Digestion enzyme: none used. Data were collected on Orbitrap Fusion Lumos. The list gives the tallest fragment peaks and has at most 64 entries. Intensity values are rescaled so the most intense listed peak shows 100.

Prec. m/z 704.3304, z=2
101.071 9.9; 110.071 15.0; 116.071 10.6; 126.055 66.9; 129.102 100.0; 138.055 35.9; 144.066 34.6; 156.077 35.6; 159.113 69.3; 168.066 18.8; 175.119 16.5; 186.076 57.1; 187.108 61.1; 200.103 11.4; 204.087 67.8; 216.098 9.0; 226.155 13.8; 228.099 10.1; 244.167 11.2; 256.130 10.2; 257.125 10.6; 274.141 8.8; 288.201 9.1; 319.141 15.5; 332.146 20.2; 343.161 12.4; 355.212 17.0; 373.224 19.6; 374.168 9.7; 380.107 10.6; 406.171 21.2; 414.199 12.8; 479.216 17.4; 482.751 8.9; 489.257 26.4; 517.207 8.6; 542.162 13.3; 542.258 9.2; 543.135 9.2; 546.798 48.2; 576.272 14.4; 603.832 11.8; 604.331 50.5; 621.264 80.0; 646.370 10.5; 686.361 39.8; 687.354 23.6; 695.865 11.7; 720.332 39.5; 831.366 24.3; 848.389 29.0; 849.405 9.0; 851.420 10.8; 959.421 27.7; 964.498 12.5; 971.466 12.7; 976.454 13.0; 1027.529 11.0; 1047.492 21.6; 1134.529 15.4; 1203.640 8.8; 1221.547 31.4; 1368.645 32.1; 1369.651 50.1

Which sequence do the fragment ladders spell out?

A neutral mass of 1406.646 Da follows from the precursor at m/z 704.3304 with charge 2+.

We read the y series from the C-terminus, starting from water plus a proton (19.018):
y1 156.077: +137.059 = H
y2 319.141: +163.064 = Y
y3 406.171: +87.030 = S
y5 621.264: +215.093 = perhaps N + T, or Q + S (order unknown)
y6 720.332: +99.068 = V
y7 848.389: +128.057 = Q
y8 976.454: +128.065 = Q
y9 1047.492: +71.038 = A
y10 1134.529: +87.037 = S
y11 1221.547: +87.018 = S
Subtract the last y ion from the whole peptide (MH+): 186.11 = perhaps S + V (order unknown)

b series, read from the N-terminus, beginning at a proton (1.007):
b2 187.108: +186.101 = perhaps S + V (order unknown)
b3 274.141: +87.033 = S

These singly charged ions give only part of the sequence: (186.101 Da)SSAQQV(215.093 Da)SYH.

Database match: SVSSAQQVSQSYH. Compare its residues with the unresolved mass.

186.101 Da is SV, whose residues add up to 186.100.
215.093 Da is SQ, whose residues add up to 215.091.
The peptide's calculated mass is 1406.643 Da.

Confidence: almost certain
Peak assignments:
* 156.08 = y1
* 319.14 = y2
* 406.17 = y3
* 621.26 = y5
* 720.33 = y6
* 848.39 = y7
* 976.45 = y8
* 1047.49 = y9
* 1134.53 = y10
* 1221.55 = y11
* 187.11 = b2
* 274.14 = b3
* 517.21 = y4-NH3
* 831.37 = y7-NH3
* 959.42 = y8-NH3
* 256.13 = b3-H2O
* 343.16 = b4-H2O
* 414.20 = b5-H2O
* 542.26 = b6-H2O
* 159.11 = a2
* 374.17 = int SSAQ
* 101.07 = imm Q
* 110.07 = imm H